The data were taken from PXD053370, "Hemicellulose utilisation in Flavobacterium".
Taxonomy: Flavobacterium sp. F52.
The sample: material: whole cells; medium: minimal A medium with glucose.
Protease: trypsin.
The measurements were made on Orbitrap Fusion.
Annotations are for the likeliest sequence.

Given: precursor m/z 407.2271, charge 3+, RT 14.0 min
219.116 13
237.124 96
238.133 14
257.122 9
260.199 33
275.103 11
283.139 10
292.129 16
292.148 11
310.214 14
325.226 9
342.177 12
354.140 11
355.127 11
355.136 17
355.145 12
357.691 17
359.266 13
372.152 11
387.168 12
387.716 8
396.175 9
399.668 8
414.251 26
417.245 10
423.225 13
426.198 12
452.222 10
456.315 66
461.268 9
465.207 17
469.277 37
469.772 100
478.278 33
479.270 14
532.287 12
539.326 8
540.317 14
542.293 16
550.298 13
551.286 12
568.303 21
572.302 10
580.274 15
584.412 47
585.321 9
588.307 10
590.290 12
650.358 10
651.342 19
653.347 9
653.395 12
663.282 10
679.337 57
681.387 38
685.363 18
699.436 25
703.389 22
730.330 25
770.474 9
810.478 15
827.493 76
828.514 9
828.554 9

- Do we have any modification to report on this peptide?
  Negative.

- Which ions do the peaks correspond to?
    260.199 y2 +LK
  359.266 y3 +V
  456.315 y4 +P
  584.412 y5 +K
  699.436 y6 +D
  770.474 y7 +A
  827.493 y8 +G
  414.251 y8^2
  478.278 y9^2 +Q
  810.478 y8-NH3
  469.277 y9-H2O^2
  469.772 y9-NH3^2
  237.124 a2
  257.122 internal QGA
  292.129 internal YQ
  310.214 internal PVL
  372.152 internal QGAD

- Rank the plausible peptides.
  1. TYQGADKPVLK (0.99)

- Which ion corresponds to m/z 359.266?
  Ion y3 is the peak at m/z 359.266: the last 3 residues (VLK), charge 1+.

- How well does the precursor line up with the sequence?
  The mass error is -1.1 ppm, as the calculated m/z is 407.2276.